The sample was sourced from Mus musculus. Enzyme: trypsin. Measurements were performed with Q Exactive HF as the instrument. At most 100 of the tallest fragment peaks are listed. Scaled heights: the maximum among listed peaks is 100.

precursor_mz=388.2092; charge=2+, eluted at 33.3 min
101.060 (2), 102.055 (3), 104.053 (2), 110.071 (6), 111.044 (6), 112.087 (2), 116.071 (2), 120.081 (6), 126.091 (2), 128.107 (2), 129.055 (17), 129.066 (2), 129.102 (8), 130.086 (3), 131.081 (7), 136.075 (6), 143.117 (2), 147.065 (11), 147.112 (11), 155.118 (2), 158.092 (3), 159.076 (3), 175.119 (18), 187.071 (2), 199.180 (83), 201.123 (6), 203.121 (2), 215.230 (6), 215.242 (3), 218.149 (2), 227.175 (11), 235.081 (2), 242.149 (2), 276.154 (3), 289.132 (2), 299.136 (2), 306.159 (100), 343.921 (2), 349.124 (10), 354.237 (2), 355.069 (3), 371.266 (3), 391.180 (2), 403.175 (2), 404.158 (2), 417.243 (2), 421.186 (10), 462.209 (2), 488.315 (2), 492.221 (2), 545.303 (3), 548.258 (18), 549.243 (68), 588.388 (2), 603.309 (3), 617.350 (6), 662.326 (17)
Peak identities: immonium M at 104.053, immonium R-NH3 at 112.087, internal-GA at 129.066, y1-NH3 at 158.092, internal-AN[Deamidated]-CO at 159.076, y1 at 175.119, internal-AN[Deamidated] at 187.071, a2 at 199.180, b2 at 227.175, internal-IGA at 242.149, y2-NH3 at 289.132, y2 at 306.159, y3-H2O at 403.175, y3-NH3 at 404.158, y3 at 421.186, y4 at 492.221, y5 at 549.243, y6 at 662.326
Best match: IIGAN[Deamidated]MR
Confidence: 0.99
Modifications: deamidation on N5
Elemental formula: C32H58N10O10S
Theoretical neutral mass: 774.4058 Da
Precursor mass error: -2.5 ppm
Explained intensity: 65%
Cleavages seen: 6 of 6
Measured neutral mass: 774.404 Da
Residues the ladder does not order: none